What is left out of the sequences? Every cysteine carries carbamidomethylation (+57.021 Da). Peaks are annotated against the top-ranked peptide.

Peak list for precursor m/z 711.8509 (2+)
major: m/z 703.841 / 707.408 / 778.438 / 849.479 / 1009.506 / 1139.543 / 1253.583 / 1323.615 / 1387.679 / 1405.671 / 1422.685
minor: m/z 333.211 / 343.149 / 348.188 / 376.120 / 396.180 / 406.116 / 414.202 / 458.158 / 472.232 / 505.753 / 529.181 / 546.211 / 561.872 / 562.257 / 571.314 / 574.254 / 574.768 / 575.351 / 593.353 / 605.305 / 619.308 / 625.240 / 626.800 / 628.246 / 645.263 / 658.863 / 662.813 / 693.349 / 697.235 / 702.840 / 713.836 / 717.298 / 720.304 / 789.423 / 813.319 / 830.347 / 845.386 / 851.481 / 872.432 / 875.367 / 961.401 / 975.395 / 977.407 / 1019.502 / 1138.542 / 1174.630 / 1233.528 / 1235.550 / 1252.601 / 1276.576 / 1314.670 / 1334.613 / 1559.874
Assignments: y3 = 333.21 | internal FIS = 348.19 | b4-H2O = 396.18 | b4 = 414.20 | y5-H2O = 575.35 | y5 = 593.35 | y11++ = 626.80 | b6-NH3 = 628.25 | b6 = 645.26 | parent-H2O++ = 702.84 | y6 = 707.41 | y7 = 778.44 | b8-NH3 = 813.32 | b8 = 830.35 | y8 = 849.48 | b9 = 977.41 | y9 = 1009.51 | y10 = 1138.54 | y11-NH3 = 1235.55 | y11 = 1252.60 | b12 = 1276.58 | y12 = 1323.62
Shortlist:
* VANECAANFISVK (prob. 99%)
Modified residues: only the fixed ones; Formula: C61H99N17O20S; Error: -7.1 ppm; Bonds covered: 11 of 12; Observed mass: 1421.687 Da; Peptide ends: one end was not made by the enzyme; Order taken from the database: S11-V12

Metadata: This one is from Periconia digitata. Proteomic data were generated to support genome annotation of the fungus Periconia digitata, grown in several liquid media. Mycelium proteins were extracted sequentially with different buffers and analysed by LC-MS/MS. Recorded for this sample: strain: Y3 (CNCM I-4278); material: mycelium. Proteins were proteolysed with trypsin. Instrument of acquisition: timsTOF Pro.